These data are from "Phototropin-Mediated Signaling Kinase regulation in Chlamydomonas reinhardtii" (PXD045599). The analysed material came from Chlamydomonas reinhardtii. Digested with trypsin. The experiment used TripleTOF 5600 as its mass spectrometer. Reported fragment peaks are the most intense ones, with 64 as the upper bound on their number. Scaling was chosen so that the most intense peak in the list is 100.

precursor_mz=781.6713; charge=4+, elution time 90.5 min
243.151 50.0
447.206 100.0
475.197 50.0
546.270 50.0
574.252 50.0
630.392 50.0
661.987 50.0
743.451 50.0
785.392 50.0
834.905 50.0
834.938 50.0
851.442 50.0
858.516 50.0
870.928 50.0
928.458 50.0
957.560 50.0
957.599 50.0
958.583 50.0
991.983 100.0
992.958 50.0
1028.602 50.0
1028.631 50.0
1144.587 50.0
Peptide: [Gln->pyro-Glu]-QPEHVHAGVSRPYAGVADQLAVDLGAELLK 90%
PTMs: cyclisation to pyroglutamate on the N-terminus | Molecular formula: C139H219N39O43 | Bonds covered: 8 of 29 | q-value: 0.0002 | Protein match: Transaldolase (CHLRE_01g032650v5, A0A2K3E6V1) | Taxon: Chlamydomonas reinhardtii | Neutral mass: 3122.656 Da
Interpreted peaks: [(243.151, "y4-NH3 2+"), (475.197, "b4"), (546.270, "a5"), (574.252, "b5"), (630.392, "y6"), (785.392, "b15 2+"), (834.905, "b16 2+"), (957.560, "y9"), (991.983, "b19 2+"), (1028.602, "y10")]